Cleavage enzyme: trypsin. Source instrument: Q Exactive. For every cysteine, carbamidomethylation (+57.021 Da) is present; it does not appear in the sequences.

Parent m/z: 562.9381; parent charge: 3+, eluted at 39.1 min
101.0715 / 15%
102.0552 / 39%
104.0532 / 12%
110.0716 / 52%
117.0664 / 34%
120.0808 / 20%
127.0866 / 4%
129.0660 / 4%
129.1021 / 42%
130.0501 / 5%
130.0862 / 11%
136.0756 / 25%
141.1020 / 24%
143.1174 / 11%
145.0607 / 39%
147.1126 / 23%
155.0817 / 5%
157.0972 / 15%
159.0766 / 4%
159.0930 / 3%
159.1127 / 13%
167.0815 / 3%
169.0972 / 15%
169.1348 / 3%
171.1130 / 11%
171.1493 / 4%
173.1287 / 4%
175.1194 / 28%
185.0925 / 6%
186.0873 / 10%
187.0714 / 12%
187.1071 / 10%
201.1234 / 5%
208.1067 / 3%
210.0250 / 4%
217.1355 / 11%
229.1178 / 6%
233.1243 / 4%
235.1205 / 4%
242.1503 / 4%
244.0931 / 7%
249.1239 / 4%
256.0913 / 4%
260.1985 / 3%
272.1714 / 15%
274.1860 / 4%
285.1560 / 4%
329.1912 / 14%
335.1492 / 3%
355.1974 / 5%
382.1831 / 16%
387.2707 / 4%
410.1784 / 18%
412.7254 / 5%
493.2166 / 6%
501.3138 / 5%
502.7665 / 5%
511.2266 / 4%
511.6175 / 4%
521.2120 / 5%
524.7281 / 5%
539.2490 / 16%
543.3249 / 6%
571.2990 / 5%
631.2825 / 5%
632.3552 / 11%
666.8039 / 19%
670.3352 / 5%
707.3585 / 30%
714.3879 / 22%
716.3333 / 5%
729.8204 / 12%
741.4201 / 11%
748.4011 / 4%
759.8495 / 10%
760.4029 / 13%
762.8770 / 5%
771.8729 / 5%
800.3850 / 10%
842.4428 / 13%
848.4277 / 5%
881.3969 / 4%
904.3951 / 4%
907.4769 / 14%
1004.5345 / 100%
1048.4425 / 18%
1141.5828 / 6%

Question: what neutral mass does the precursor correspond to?
Applying (m/z − 1.00728) × 3 yields 1685.792 Da.

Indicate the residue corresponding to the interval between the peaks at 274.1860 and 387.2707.
The residue mass of leucine or isoleucine (L/I) is 113.0841, which matches the gap of 113.0847.

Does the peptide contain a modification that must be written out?
The answer is no.

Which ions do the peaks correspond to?
175.1194  y1
274.1860  y2
387.2707  y3
501.3138  y4
632.3552  y5
760.4029  y7
907.4769  y8
1004.5345  y9
502.7665  y9 2+
1141.5828  y10
571.2990  y10 2+
707.3585  y13 2+
771.8729  y14 2+
800.3850  y15 2+
145.0607  b2
670.3352  y12-NH3 2+
762.8770  y14-H2O 2+
256.0913  b3-H2O
117.0664  a2
244.0931  internal-GEG
410.1784  internal-GSQH
101.0715  immonium Q
102.0552  immonium E
104.0532  immonium M
110.0716  immonium H
120.0808  immonium F

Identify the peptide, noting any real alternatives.
1. SGEGSQHPFGAMNIVR	0.99

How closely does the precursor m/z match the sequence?
A theoretical m/z of 562.9387 puts the error at -1.1 ppm.

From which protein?
Protein Hikeshi (HIKESHI, Q53FT3), residues 89 to 104.

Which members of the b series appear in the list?
b2.